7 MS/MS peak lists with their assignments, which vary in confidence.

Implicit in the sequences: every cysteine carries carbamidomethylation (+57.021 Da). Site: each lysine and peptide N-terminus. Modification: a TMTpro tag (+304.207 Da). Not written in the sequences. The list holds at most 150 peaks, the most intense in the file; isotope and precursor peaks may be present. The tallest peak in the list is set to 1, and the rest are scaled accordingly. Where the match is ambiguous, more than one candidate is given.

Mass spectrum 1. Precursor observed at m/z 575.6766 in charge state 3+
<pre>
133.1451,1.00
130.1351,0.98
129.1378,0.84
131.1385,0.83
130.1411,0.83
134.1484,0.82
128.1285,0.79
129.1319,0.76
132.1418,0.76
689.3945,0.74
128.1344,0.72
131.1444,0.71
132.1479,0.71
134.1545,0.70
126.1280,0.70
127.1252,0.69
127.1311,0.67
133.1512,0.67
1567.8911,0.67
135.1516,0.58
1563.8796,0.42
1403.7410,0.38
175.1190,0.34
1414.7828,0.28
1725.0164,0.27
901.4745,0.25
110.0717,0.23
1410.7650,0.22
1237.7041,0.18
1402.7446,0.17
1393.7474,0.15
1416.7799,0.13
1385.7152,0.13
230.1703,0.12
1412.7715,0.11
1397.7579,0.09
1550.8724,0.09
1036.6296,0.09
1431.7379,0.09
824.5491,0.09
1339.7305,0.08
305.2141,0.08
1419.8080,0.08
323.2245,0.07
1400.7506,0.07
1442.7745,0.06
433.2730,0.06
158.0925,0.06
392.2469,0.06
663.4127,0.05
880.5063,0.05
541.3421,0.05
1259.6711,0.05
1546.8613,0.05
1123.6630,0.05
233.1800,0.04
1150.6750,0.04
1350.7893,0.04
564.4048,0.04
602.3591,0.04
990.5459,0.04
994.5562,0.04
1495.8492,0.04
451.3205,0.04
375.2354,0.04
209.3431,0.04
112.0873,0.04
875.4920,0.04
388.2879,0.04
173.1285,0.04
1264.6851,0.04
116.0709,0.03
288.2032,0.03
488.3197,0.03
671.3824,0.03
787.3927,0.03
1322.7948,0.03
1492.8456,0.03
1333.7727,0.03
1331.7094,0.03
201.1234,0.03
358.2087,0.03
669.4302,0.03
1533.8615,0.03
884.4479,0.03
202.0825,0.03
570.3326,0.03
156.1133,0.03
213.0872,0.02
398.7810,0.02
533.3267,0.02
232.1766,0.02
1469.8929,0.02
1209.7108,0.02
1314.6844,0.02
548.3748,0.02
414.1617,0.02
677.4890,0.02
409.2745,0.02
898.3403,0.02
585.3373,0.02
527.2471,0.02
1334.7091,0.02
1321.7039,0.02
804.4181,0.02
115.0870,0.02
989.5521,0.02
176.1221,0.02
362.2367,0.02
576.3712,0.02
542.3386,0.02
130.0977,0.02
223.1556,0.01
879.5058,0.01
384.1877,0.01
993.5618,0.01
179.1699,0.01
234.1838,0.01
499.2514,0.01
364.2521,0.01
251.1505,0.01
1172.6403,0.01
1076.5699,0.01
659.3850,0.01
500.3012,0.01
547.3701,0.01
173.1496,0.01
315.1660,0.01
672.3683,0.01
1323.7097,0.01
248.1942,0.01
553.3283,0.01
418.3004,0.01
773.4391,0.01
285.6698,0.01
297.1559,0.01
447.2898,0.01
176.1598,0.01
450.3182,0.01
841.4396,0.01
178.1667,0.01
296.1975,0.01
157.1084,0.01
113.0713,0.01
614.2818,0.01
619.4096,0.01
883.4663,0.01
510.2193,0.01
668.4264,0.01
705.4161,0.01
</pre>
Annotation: 175.12 -> y1 +R; 288.20 -> y2 +L; 375.24 -> y3 +S; 602.36 -> y5 +QV; 433.27 -> b1 +Q; 1123.66 -> b4 +EKE; 1350.79 -> b6 +QV; 157.11 -> y1-H2O; 158.09 -> y1-NH3; 358.21 -> y3-NH3; 585.34 -> y5-NH3; 553.33 -> b4-H2O^2; 1333.77 -> b6-NH3; 1419.81 -> b7-H2O; 1322.79 -> a6; 1725.02 -> prec; 112.09 -> R-NH3 immonium; 305.21 -> cleaved tag; 126.13 -> reporter; 127.13 -> reporter; 127.13 -> reporter; 128.13 -> reporter; 128.13 -> reporter; 129.13 -> reporter; 129.14 -> reporter; 130.14 -> reporter; 130.14 -> reporter; 131.14 -> reporter; 131.14 -> reporter; 132.14 -> reporter; 132.15 -> reporter; 133.15 -> reporter; 133.15 -> reporter; 134.15 -> reporter; 134.15 -> reporter; 135.15 -> reporter; 176.12 -> y1 isotope
Best match: QEKEQVSLR
Match confidence: moderate, 75%

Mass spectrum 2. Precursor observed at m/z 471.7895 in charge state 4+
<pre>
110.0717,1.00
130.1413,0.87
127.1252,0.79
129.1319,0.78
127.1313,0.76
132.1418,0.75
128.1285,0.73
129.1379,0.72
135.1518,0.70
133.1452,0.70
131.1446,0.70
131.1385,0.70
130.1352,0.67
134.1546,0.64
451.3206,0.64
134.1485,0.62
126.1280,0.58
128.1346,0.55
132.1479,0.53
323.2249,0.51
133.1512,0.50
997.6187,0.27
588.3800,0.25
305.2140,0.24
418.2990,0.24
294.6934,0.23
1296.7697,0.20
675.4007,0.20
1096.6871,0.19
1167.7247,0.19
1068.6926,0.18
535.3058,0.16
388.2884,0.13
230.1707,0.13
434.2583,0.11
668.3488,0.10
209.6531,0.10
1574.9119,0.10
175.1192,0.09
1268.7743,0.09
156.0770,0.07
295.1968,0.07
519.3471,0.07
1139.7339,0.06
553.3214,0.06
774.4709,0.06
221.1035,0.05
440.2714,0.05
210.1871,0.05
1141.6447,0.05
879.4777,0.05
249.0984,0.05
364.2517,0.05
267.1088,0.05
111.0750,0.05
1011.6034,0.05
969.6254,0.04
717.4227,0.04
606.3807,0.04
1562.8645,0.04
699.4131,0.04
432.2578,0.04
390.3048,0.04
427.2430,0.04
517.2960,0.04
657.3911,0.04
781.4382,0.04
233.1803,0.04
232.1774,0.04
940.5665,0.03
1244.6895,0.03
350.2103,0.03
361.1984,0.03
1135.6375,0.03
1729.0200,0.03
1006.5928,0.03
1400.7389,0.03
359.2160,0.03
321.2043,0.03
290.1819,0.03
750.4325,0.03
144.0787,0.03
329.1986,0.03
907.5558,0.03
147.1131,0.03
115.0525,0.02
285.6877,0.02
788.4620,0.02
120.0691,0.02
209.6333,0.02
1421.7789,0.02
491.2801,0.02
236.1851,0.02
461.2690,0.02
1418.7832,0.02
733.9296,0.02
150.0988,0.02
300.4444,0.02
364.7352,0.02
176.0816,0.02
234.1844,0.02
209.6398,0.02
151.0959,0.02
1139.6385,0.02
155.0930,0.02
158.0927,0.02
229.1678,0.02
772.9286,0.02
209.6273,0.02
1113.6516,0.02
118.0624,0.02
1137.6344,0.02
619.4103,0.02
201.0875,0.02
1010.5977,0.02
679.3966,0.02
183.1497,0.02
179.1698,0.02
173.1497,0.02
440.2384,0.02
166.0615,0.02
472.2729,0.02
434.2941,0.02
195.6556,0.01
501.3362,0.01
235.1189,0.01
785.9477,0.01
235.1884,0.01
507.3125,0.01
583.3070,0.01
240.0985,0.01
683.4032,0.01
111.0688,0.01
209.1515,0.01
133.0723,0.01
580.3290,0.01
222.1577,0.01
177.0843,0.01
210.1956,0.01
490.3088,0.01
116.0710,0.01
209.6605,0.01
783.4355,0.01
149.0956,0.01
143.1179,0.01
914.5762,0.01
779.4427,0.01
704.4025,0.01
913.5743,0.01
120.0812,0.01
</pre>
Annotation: -
Best match: no confident match

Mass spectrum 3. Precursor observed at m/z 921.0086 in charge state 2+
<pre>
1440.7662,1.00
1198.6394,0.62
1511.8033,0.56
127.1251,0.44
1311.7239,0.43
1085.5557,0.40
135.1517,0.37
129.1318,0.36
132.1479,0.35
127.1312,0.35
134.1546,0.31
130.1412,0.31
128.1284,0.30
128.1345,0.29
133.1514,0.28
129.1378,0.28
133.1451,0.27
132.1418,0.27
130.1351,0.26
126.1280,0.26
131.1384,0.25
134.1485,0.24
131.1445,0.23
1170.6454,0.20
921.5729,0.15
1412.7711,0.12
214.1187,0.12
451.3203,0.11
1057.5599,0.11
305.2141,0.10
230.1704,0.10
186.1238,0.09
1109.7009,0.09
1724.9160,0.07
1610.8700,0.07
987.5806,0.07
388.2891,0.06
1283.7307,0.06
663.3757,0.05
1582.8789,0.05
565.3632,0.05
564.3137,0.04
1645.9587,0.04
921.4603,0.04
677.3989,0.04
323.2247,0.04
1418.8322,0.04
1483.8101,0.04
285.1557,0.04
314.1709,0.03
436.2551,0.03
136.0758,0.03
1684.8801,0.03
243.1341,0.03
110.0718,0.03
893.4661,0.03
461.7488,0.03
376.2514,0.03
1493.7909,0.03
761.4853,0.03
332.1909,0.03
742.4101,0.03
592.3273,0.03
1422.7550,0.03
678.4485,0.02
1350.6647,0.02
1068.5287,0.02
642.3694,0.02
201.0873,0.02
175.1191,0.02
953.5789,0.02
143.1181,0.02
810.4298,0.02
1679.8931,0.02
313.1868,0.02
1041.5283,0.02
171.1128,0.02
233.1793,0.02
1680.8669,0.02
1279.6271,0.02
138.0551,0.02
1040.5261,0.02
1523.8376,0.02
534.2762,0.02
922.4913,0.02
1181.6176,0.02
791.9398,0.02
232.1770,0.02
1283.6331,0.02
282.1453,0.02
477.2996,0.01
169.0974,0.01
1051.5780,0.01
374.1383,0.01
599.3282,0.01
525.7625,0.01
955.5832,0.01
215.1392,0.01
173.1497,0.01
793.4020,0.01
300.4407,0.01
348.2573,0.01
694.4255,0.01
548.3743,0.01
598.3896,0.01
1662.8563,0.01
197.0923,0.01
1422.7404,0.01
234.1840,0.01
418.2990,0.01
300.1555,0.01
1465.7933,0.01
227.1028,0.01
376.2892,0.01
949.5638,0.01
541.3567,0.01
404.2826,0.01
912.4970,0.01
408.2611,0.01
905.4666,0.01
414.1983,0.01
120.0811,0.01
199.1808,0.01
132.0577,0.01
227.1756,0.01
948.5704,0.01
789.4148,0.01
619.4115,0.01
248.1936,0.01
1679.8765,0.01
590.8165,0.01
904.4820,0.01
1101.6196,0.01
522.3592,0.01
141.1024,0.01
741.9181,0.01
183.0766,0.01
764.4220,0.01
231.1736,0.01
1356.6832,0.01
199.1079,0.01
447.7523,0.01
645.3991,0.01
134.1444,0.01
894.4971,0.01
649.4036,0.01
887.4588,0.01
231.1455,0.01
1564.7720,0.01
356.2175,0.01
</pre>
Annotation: -
Best match: unidentified

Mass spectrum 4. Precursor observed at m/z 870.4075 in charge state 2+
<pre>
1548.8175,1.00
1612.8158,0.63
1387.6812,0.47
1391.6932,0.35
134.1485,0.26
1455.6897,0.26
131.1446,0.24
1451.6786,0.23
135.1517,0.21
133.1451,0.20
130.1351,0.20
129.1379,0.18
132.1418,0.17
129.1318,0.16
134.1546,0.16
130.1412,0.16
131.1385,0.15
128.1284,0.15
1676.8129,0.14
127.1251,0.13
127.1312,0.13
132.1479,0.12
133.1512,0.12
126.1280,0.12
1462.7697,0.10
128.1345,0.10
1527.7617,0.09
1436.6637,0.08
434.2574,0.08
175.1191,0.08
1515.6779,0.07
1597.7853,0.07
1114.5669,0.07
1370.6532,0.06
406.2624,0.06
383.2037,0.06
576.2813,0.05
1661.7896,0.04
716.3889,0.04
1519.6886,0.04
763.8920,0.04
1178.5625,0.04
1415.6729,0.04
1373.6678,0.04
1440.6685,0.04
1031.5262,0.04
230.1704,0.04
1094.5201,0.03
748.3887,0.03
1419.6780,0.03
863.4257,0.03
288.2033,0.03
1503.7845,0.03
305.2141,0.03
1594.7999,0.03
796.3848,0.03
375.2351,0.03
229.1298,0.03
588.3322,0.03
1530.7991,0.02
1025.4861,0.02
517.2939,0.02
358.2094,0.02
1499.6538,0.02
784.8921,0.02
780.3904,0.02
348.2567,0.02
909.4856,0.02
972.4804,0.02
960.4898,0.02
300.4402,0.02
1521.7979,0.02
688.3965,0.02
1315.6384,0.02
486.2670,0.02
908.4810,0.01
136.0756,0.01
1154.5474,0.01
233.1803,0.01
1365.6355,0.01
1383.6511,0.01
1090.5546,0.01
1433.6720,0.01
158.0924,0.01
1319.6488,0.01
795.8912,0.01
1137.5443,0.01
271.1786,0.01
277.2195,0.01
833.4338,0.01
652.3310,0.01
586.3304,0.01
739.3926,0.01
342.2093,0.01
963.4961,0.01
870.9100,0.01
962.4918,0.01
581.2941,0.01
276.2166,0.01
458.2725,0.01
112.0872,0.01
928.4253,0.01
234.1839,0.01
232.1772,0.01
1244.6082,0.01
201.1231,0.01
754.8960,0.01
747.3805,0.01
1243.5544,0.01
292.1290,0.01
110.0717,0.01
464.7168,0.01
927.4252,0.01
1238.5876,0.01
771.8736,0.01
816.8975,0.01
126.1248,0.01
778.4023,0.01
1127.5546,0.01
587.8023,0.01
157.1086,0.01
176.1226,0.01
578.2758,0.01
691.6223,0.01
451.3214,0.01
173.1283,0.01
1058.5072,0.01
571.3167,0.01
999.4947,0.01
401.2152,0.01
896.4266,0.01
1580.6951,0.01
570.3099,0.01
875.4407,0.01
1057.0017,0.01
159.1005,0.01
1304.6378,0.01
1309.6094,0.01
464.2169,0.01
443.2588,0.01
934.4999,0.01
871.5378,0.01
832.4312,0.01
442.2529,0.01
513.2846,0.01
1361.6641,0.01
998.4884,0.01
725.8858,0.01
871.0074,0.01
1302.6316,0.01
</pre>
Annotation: -
Best match: unassigned

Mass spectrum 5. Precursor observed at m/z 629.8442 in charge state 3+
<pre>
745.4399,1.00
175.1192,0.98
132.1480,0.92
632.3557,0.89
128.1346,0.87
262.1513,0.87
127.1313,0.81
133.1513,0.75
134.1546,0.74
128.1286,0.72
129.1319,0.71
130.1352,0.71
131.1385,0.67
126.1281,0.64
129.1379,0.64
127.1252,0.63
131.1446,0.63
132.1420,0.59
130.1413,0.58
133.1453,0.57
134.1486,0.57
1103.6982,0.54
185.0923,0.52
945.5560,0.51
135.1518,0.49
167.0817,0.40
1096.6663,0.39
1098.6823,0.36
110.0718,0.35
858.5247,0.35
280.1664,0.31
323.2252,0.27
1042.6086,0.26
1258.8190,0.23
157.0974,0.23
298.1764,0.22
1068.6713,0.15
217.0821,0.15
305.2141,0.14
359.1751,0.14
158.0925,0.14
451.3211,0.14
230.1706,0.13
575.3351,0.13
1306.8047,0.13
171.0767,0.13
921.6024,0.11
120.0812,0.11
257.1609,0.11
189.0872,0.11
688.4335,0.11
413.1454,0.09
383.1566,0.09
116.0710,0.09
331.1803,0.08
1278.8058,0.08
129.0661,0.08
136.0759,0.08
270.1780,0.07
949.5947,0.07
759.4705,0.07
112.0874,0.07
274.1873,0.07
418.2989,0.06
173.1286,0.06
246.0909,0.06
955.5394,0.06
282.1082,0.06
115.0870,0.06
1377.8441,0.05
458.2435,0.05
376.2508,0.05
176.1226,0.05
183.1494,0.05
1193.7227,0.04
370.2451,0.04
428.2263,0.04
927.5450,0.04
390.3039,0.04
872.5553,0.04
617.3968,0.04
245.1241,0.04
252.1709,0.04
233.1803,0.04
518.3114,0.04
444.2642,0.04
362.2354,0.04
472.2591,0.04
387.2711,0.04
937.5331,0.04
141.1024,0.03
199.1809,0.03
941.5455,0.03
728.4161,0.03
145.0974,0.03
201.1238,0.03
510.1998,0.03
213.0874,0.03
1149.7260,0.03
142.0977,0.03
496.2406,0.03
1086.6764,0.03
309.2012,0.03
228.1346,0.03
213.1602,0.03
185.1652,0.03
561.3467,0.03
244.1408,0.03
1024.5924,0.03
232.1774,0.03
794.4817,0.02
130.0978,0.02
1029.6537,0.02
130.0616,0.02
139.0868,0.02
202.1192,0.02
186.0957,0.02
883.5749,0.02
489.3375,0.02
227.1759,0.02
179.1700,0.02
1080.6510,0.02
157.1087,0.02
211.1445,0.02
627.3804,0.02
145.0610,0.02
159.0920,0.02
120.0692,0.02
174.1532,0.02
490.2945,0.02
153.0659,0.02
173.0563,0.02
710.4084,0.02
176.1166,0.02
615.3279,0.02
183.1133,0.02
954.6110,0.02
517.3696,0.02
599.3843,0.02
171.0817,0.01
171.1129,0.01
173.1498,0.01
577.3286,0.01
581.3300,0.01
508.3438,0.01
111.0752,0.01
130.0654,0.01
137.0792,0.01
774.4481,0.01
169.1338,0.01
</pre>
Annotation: -
Best match: unknown

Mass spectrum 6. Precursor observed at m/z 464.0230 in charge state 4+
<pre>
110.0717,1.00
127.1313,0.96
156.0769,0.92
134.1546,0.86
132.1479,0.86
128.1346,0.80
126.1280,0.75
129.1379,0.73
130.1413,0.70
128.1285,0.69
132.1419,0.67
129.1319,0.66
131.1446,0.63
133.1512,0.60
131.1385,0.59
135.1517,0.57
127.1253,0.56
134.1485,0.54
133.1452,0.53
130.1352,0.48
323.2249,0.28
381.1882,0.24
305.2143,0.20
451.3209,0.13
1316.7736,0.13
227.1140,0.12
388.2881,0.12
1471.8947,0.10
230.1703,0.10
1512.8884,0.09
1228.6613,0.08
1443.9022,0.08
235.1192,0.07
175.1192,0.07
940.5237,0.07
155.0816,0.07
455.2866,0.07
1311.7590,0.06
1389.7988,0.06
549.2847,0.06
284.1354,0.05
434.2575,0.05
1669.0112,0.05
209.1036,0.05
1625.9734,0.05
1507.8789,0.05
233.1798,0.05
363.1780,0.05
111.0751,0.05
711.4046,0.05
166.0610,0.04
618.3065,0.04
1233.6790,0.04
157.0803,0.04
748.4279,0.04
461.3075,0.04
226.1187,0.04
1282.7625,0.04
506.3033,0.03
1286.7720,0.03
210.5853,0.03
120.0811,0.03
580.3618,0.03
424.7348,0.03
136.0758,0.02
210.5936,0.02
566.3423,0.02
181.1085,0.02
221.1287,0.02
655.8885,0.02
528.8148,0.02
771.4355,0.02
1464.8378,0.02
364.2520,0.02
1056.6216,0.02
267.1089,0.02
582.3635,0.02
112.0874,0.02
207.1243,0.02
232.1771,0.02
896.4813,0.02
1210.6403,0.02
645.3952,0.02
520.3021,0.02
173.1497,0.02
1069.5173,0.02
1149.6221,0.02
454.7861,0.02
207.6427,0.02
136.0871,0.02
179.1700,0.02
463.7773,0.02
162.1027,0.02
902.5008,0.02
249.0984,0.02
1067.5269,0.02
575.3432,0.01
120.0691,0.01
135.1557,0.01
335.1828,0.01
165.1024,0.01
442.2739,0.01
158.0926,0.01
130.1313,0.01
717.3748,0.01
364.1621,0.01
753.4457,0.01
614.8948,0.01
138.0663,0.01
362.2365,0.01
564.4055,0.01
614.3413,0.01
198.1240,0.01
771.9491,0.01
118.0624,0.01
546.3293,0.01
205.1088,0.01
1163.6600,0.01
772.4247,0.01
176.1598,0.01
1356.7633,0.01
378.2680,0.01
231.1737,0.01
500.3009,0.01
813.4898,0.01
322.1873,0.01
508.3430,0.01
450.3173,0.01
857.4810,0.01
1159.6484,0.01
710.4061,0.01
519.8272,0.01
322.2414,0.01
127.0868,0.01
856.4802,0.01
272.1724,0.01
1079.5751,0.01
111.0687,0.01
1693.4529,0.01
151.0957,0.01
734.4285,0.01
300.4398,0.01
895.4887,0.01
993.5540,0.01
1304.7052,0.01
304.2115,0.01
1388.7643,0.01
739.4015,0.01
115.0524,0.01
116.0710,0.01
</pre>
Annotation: -
Best match: no reliable match

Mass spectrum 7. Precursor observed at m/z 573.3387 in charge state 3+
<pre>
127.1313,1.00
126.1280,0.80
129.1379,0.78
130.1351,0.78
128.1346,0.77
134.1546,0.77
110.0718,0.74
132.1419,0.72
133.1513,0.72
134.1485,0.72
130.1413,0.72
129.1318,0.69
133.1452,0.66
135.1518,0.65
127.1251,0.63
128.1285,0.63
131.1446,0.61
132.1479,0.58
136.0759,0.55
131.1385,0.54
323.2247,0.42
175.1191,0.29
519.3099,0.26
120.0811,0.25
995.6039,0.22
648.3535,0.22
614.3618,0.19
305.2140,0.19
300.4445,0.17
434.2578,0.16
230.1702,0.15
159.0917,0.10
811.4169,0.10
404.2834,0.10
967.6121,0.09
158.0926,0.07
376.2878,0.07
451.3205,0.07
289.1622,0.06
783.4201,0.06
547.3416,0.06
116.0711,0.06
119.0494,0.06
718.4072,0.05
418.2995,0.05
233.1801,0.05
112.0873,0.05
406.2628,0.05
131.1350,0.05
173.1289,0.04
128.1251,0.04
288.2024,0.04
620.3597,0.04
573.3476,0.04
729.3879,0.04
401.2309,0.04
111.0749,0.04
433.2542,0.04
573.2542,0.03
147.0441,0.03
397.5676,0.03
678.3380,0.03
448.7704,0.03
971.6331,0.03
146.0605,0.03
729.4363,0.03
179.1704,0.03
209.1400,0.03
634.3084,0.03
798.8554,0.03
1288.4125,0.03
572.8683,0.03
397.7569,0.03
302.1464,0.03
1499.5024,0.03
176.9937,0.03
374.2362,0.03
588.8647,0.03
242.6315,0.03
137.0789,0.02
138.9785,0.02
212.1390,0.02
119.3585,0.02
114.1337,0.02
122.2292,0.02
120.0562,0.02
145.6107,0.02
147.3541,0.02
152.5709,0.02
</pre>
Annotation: -
Best match: none found

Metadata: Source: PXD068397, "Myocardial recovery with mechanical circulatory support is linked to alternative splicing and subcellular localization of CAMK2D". Derived from Homo sapiens. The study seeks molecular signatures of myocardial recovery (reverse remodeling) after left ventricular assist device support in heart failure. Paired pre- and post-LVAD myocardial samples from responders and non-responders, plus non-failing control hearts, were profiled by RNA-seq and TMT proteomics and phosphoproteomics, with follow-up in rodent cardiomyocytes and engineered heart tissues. Digested with trypsin. Note that the instrument was Q Exactive HF-X. Where isotope peaks gave a fragment's charge, it was converted to its singly charged m/z.